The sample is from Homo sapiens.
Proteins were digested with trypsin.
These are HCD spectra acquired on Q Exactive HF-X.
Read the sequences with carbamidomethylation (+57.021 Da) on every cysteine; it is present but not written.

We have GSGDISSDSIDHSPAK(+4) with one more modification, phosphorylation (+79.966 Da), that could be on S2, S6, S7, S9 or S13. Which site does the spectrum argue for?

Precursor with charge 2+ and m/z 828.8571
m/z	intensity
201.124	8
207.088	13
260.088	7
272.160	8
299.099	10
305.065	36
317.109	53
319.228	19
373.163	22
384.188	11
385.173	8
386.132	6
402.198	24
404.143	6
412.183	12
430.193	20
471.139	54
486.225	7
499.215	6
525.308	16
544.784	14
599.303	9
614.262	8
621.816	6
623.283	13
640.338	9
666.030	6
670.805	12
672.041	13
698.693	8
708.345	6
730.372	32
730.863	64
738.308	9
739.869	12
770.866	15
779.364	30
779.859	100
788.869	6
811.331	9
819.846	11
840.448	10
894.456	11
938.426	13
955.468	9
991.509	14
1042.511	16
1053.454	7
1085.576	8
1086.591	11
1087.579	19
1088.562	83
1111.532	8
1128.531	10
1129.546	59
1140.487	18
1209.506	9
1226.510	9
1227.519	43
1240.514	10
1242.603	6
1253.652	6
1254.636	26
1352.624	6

With the modification at S13, the peptide reads GSGDISSDSIDHS(ph)PAK(+4). The evidence from y_4 at 486.225, y_5 at 623.283 and y_6 at 738.308 fits S13 and not S9. Take y_5 at 623.283, y_6 at 738.308 and y_8 at 938.426: this evidence fits S13 and not S7. The ions y_5 at 623.283, y_8 at 938.426 and y_10 at 1140.487 fit S13 and not S6.

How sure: almost certain, 99%
Assignments: internal IS (201.12); internal SGD (260.09); b_4-H2O (299.10); internal HS(ph) (305.07); b_4 (317.11); y_3 (319.23); a_5 (402.20); b_5-H2O (412.18); b_5 (430.19); y_4 (486.23); b_6-H2O (499.22); y_5-H3PO4 (525.31); y_11++ (614.26); y_12-H3PO4++ (621.82); y_5 (623.28); y_6-H3PO4 (640.34); y_12++ (670.81); y_6 (738.31); parent-H2O++ (819.85); y_8-H3PO4 (840.45); y_8 (938.43); y_10-H3PO4 (1042.51); y_9 (1053.45); y_11-H3PO4 (1129.55); y_10 (1140.49); y_11-H2O (1209.51); y_11 (1227.52); b_13-H3PO4 (1240.51)